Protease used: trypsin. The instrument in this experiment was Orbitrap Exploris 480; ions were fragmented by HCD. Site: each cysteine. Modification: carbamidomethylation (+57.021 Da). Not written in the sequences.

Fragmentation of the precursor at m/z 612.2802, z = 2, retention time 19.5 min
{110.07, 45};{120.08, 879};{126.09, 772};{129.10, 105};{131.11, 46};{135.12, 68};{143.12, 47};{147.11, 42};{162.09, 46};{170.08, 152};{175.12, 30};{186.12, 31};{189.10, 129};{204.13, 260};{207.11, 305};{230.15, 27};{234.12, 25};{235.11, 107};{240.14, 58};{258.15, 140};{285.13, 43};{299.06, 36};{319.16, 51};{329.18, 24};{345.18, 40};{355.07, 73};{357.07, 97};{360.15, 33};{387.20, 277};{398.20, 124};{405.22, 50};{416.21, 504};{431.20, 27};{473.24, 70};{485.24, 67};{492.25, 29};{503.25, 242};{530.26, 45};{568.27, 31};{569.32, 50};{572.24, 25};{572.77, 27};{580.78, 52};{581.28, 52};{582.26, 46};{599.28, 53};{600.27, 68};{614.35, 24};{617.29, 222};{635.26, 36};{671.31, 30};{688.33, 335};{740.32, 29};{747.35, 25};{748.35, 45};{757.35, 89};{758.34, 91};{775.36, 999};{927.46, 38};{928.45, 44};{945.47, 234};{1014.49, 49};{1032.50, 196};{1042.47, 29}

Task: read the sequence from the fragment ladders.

The precursor, m/z 612.2802 with charge state 2+, has neutral mass 1222.546 Da.

y ions read from the C-terminal end; the starting point is water plus a proton (19.018):
y1 147.11: +128.09 = K
y2 204.13: +57.02 = G
y3 319.16: +115.03 = D
y4 416.21: +97.05 = P
y5 503.25: +87.04 = S
y6 617.29: +114.04 = N
y7 688.33: +71.04 = A
y8 775.36: +87.03 = S
From the last y ion up to MH+: 448.19 = a stretch that the mass alone does not identify

Result: <gap 448.19>SANSPDGK, incomplete where a mass is shown.

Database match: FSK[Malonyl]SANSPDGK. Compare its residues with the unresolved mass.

448.19: FSK[Malonyl], 448.196 by calculation
The whole peptide comes to 1222.547 Da, against 1222.546 measured.

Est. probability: 99%
Labelled peaks: 147.11 y1 | 204.13 y2 | 319.16 y3 | 416.21 y4 | 503.25 y5 | 617.29 y6 | 688.33 y7 | 775.36 y8 | 235.11 b2 | 129.10 y1-H2O | 186.12 y2-H2O | 398.20 y4-H2O | 485.24 y5-H2O | 599.28 y6-H2O | 600.27 y6-NH3 | 671.31 y7-NH3 | 757.35 y8-H2O | 758.34 y8-NH3 | 431.20 b3-H2O | 207.11 a2 | 360.15 SANS internal | 120.08 immonium F